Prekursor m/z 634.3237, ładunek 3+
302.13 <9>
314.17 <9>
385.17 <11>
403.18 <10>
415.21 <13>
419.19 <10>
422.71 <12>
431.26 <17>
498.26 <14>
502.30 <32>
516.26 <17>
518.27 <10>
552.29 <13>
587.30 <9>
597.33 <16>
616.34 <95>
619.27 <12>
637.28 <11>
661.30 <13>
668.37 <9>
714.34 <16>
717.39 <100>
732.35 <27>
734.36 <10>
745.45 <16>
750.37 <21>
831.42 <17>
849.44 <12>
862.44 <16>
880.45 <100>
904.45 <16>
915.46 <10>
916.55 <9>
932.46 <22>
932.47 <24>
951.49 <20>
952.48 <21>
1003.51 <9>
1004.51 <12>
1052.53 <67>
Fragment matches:
302.13	internal TAQ(deam)
403.18	internal TTAQ(deam)
419.19	b4-H2O
431.26	y4
502.30	y5
518.27	y10-NH3^2
616.34	y6
619.27	b6-H2O
637.28	b6
717.39	y7
732.35	b7-H2O
750.37	b7
831.42	b8-H2O
849.44	b8
862.44	y8-H2O
880.45	y8
915.46	y17^2
932.47	b9-H2O
951.49	y9
1003.51	b10-H2O
1052.53	y10
Possible sequences:
- AYTTAQ(deam)LVTAYTNANLGK | almost certain
Molecular formula: C84H133N21O29
Backbone bonds with an ion: 10 of 17
Organism: Caulobacter vibrioides
Measured neutral mass: 1899.949 Da

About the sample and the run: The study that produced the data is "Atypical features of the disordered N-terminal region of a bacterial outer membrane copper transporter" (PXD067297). Species of origin: Caulobacter vibrioides NA1000. Sample conditions: strain: NA1000; medium: PYE. Protein cleavage by trypsin. The spectra were recorded on timsTOF Pro.